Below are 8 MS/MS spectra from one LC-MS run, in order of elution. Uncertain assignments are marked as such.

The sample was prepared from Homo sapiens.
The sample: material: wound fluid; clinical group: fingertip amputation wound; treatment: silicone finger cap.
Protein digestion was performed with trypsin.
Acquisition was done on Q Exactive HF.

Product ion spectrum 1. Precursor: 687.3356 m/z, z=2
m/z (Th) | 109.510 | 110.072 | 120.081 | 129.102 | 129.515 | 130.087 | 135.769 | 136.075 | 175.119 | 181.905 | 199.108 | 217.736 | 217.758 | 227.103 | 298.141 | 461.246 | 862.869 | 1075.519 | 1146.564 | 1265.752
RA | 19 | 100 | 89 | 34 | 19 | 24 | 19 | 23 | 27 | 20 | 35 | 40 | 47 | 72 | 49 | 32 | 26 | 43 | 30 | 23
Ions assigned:
120.081,immonium F
129.102,y1-H2O
130.087,y1-NH3
136.075,immonium Y
199.108,a2
227.103,b2
298.141,b3
1075.519,y8
1146.564,y9
Top candidate: EPAPFNLYM(+15.99)FK via the M+1 peak
Assignment confidence: low
Could also be: none

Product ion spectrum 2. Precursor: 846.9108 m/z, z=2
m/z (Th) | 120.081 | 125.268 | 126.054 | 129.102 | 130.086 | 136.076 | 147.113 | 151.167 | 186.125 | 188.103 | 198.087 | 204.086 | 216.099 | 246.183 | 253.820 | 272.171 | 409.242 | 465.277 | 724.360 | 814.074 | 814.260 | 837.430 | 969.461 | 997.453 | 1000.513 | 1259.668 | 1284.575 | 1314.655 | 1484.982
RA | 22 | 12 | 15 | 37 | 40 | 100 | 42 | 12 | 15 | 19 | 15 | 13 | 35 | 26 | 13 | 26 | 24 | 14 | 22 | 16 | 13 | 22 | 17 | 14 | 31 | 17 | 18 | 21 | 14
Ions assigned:
129.102,y1-H2O
130.086,y1-NH3
136.076,immonium Y
147.113,y1
188.103,a2
198.087,b2-H2O
216.099,b2
246.183,y2
409.242,y3
724.360,y6
837.430,y7
969.461,b7
1000.513,y8
1284.575,b10
1314.655,y10
Top candidate: NTYEK(+57.02)YLGEEYVK
Assignment confidence: moderate
Could also be: NTYE(+57.02)KYLGEEYVK (very low)

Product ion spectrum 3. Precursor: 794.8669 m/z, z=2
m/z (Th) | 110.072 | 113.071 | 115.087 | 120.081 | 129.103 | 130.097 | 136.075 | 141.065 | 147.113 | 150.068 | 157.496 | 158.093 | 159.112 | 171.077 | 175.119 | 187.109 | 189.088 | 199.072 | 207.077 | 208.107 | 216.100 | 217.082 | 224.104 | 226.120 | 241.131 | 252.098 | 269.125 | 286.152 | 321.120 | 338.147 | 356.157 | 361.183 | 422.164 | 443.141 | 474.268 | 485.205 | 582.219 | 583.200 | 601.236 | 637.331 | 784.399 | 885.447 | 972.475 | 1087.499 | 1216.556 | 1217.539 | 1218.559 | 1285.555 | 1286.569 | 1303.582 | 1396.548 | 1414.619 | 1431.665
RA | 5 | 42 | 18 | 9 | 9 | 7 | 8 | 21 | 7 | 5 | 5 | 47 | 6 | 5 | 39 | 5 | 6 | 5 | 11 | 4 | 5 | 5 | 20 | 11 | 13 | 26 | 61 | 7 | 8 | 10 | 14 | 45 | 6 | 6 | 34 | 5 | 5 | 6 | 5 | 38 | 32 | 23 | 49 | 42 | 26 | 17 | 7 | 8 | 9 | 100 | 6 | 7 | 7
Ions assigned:
120.081,immonium F
130.097,a1
136.075,immonium Y
158.093,y1-NH3
171.077,int(ST-H2O)
175.119,y1
189.088,int(ST)
199.072,int(SE-H2O)
216.100,int(QS)
217.082,int(SE)
269.125,b2-NH3
286.152,b2
356.157,b3-NH3
361.183,y3
474.268,y4
485.205,b4-NH3
637.331,y5
784.399,y6
885.447,y7
972.475,y8
1087.499,y9
1216.556,y10
1285.555,b11
1286.569,y11-NH3
1303.582,y11
1414.619,b12
Top candidate: R(+0.98)QSEDSTFYLGER
Assignment confidence: high
Could also be: none
Precursor mass error: +1.7 ppm
Explained intensity: 69%
Organism: Homo sapiens
Residues the ladder does not order: R1-Q2

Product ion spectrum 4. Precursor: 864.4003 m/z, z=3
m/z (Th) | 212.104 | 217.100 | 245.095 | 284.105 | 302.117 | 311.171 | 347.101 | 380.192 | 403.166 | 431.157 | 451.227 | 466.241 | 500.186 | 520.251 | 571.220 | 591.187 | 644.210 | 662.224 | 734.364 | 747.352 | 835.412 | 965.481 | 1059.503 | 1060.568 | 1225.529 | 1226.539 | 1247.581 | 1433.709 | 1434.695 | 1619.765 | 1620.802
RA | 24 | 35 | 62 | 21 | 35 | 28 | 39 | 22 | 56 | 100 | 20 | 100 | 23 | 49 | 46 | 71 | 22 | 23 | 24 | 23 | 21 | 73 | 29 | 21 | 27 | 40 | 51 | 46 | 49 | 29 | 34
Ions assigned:
212.104,int(PN)
217.100,a2
245.095,b2
284.105,b3-H2O
302.117,b3
311.171,int(PNV)
347.101,int(GEC(+57.02))
403.166,a4
431.157,b4
520.251,y6
591.187,b5
644.210,b6-H2O
662.224,b6
835.412,y9
965.481,y20^2
1059.503,y11
1247.581,y13
1433.709,y15
Top candidate: (+26.02)-MSGEC(+57.02)APNVSVSVSTSHTTISGGGSR
Assignment confidence: low
Could also be: none

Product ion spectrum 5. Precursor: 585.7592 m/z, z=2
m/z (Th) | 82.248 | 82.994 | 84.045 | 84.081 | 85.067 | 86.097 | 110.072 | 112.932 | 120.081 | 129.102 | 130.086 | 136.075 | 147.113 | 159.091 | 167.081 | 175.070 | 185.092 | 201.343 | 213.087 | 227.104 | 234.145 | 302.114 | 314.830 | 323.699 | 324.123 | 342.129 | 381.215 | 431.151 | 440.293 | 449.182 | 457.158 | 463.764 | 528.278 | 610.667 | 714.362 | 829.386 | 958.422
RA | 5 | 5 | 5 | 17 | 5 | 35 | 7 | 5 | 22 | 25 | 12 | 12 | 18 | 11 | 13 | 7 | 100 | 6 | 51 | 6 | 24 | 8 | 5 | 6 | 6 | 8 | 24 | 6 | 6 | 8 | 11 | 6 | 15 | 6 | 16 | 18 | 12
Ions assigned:
84.045,immonium E-H2O
84.081,immonium K-NH3
120.081,immonium F
129.102,y1-H2O
130.086,y1-NH3
147.113,y1
159.091,immonium W
185.092,a2
213.087,b2
234.145,y2
302.114,int(DW)
324.123,b3-H2O
342.129,b3
381.215,y3
449.182,int(DWF)
457.158,b4
528.278,y4
714.362,y5
829.386,y6
958.422,y7
Top candidate: (+26.02)-DAEDWFFSK
Assignment confidence: high
Could also be: none
Precursor mass error: +0.8 ppm
Explained intensity: 74%
Organism: Homo sapiens
Residues the ladder does not order: D1-A2

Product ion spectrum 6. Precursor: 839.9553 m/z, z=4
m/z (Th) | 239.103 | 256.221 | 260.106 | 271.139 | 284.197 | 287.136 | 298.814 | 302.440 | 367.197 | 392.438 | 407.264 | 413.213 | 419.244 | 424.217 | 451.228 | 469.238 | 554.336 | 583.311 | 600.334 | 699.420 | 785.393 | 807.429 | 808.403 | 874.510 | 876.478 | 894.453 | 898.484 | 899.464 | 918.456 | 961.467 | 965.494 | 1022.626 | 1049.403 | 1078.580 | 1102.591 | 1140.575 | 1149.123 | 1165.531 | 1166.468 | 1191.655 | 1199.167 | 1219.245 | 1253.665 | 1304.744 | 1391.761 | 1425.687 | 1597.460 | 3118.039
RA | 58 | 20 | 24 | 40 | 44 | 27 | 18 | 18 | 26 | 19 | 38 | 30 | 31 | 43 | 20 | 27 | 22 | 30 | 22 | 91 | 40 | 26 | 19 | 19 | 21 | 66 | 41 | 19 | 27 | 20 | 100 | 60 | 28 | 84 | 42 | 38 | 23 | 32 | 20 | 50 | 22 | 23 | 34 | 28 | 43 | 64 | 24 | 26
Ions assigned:
271.139,b3
367.197,b4-NH3
424.217,b5-NH3
554.336,b6
699.420,y6
1022.626,y9
1149.123,y20^2
Top candidate: QAALGIMQM(+15.99)VEDTLIEHAHTKPLLPSQLVR via the M+1 peak
Assignment confidence: very low
Could also be: QAALGIM(+15.99)QMVEDTLIEHAHTKPLLPSQLVR via the M+1 peak (very low)

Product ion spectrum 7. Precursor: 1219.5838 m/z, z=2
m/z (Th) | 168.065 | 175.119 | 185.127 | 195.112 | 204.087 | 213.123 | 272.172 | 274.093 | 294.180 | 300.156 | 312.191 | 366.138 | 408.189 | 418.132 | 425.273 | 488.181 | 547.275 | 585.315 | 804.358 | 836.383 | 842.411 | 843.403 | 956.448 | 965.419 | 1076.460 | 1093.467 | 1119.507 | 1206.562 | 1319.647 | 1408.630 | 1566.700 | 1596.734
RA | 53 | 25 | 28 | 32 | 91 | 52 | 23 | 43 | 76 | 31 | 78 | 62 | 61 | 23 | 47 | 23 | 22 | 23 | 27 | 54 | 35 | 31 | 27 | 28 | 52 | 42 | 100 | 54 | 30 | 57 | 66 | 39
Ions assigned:
185.127,a2
195.112,b2-H2O
213.123,b2
294.180,b3-H2O
312.191,b3
408.189,y3
425.273,b4
836.383,y7
842.411,b7
956.448,b8
965.419,y8
1076.460,y9-NH3
1093.467,y9
1119.507,b9
1206.562,y10
1319.647,y11
1596.734,y13
Top candidate: (+26.02)-VSVLC(+57.02)QENYLIQEGEEITC(+57.02)K
Assignment confidence: high
Could also be: none
Precursor mass error: +1.0 ppm
Explained intensity: 58%
Organism: Homo sapiens
Residues the ladder does not order: V1-S2, C5-E7, G14-I17, T18-K20

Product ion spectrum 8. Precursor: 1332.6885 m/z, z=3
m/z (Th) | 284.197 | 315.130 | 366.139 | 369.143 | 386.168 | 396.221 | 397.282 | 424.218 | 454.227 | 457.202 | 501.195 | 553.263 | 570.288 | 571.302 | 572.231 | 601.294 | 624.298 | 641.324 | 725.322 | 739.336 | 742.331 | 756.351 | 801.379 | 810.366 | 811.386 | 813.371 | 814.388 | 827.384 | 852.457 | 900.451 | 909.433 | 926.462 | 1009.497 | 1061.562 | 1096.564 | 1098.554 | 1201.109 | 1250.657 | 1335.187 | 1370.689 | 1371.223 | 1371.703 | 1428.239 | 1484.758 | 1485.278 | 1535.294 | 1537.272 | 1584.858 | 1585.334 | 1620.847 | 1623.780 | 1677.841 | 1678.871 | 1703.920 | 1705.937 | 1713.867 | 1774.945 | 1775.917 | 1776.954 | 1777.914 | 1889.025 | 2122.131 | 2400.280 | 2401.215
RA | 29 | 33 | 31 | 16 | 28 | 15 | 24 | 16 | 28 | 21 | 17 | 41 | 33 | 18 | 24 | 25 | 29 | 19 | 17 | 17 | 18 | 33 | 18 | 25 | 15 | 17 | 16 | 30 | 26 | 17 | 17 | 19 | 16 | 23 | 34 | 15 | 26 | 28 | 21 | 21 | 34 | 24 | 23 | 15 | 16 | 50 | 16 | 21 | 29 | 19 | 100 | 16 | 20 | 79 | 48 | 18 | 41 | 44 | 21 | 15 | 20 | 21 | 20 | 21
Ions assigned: nothing assigned
Top candidate: no confident match